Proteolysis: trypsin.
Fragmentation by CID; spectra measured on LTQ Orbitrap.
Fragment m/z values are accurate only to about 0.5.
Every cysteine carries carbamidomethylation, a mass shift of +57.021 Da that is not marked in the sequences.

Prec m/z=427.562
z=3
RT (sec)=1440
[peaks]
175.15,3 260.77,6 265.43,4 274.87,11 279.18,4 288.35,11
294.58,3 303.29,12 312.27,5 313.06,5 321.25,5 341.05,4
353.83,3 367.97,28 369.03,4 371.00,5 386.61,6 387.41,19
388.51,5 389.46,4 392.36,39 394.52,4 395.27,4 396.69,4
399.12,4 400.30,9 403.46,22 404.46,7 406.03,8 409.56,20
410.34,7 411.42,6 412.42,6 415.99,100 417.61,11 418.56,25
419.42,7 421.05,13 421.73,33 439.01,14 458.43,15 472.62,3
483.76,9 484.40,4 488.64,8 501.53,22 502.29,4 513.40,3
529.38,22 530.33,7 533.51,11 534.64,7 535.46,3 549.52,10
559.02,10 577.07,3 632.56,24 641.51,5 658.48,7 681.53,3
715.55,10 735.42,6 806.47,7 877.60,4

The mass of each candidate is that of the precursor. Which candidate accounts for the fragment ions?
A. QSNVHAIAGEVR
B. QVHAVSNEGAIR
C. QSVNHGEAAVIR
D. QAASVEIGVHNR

C, that is, QSVNHGEAAVIR.

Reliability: very strong, 99%
Explained peaks: y(1) at 175.15, y(2) at 288.35, b(6)-H2O++ at 303.29, b(6)++ at 312.27, b(7)-H2O++ at 367.97, y(3) at 387.41, y(3) 13C at 388.51, b(8)-H2O++ at 403.46, precursor-H2O+++ at 421.73, b(9)-H2O++ at 439.01, y(4) at 458.43, y(9)++ at 483.76, y(5) at 529.38, y(5) 13C at 530.33, y(10)++ at 533.51, y(11)++ at 577.07, y(6)-NH3 at 641.51, y(6) at 658.48, y(7) at 715.55, b(7)-NH3 at 735.42, b(8)-NH3 at 806.47